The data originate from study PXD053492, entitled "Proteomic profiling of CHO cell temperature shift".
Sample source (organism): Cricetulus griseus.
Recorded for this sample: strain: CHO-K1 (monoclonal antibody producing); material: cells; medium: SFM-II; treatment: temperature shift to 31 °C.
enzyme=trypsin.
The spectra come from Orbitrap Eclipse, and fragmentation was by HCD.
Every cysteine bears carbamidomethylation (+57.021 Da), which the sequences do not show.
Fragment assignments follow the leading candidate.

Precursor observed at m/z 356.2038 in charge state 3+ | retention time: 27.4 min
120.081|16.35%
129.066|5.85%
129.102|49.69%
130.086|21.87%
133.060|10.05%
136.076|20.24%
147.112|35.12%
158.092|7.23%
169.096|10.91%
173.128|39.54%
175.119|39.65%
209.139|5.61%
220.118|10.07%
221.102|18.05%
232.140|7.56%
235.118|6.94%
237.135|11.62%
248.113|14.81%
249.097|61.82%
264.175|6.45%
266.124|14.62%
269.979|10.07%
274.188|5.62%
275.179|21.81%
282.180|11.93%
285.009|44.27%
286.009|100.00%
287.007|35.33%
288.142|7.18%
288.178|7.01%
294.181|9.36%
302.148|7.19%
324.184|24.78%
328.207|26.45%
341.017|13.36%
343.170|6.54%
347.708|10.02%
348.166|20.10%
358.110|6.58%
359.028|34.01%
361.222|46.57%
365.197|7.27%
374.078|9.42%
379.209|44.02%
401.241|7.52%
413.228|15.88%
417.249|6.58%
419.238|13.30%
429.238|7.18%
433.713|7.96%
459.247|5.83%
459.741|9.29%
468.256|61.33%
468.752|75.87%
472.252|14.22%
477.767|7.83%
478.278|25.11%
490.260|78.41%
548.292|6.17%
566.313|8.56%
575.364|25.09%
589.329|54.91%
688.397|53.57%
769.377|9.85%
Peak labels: 175.119 (y1 +R), 274.188 (y2 +V), 361.222 (y3 +S), 490.260 (y4 +E), 589.329 (y5 +V), 688.397 (y6 +V), 413.228 (y7^2 +H), 379.209 (b3 +IQH), 478.278 (b4 +V), 158.092 (y1-NH3), 472.252 (y4-H2O), 468.256 (y8-H2O^2), 468.752 (y8-NH3^2)
Proposed sequence: IQHVVESVR (firm, 99%)
Modifications: none | Calculated monoisotopic mass: 1065.5931 Da | Precursor error: -3.3 ppm | Explained intensity: 37% | Bond coverage: 7 of 8 | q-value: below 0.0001 | Precursor neutral mass: 1065.590 Da | Residues the ladder does not order: I1-Q2